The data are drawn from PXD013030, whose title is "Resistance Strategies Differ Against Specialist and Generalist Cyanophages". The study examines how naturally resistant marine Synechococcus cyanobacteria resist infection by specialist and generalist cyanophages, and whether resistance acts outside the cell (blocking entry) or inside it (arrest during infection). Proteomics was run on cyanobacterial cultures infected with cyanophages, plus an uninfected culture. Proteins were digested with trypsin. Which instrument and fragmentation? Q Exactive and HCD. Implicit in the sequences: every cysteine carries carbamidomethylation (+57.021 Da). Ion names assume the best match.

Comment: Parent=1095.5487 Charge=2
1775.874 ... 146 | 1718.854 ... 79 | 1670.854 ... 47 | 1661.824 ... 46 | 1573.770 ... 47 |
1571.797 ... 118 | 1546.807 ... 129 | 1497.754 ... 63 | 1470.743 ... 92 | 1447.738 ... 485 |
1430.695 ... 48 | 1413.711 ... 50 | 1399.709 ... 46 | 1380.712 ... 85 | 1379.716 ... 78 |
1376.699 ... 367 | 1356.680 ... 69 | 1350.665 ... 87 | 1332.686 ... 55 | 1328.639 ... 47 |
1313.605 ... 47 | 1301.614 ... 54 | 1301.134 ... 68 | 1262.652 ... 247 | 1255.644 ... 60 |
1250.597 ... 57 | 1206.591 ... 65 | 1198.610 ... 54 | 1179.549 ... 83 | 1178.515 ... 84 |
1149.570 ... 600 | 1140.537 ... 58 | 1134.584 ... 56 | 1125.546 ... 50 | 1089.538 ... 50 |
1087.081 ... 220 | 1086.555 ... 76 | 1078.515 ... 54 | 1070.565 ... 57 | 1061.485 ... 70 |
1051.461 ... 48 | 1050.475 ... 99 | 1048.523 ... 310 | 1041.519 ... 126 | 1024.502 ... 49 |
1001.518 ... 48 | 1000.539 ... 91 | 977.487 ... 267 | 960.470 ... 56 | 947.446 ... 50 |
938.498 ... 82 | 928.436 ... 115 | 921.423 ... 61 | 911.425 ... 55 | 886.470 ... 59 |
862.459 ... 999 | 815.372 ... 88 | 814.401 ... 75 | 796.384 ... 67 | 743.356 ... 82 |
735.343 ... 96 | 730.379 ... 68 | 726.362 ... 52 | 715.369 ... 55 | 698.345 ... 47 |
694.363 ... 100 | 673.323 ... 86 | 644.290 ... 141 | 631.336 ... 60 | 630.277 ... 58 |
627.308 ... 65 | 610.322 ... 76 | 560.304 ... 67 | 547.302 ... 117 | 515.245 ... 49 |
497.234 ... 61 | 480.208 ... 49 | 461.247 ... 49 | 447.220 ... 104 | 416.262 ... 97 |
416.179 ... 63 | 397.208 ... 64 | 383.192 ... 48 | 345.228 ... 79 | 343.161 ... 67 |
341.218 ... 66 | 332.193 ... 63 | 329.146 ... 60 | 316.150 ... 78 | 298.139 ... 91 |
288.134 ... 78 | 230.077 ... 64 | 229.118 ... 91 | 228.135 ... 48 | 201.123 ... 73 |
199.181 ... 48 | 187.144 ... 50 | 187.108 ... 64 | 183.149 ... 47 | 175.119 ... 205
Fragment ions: 175.119 is y1 +R, 345.228 is y3 +GL, 416.262 is y4 +A, 547.302 is y5 +M, 862.459 is y8 +PAF, 977.487 is y9 +D, 1048.523 is y10 +A, 1149.570 is y11 +T, 1262.652 is y12 +L, 1376.699 is y13 +N, 1447.738 is y14 +A, 1546.807 is y15 +V, 1661.824 is y16 +D, 1718.854 is y17 +G, 1775.874 is y18 +G, 229.118 is b2 +ID, 316.150 is b3 +S, 644.290 is b7, 743.356 is b8 +V, 814.401 is b9 +A, 928.436 is b10 +N, 1041.519 is b11 +L, 1328.639 is b14 +TAD, 715.369 is y14-H2O 2+, 298.139 is b3-H2O, 397.208 is b4-H2O, 796.384 is b9-H2O, 1024.502 is b11-NH3, 1125.546 is b12-NH3, 201.123 is a2, 187.108 is int(SV), 228.135 is int(NL), 230.077 is int(GGD), 329.146 is int(VGGD), 343.161 is int(GDVA)
Hits: {"IDSVGGDVANLTADPAFMAGLR": "near certain"}
Modified residues: none
Chemical formula: C94H152N26O32S
Calculated monoisotopic mass: 2189.0787 Da
Error: +1.9 ppm
Matched intensity: 56%
Bond coverage: 17 of 21
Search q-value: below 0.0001
Measured neutral mass: 2189.083 Da
Order not fixed by the main ion series: I1-D2, P15-F17, G20-L21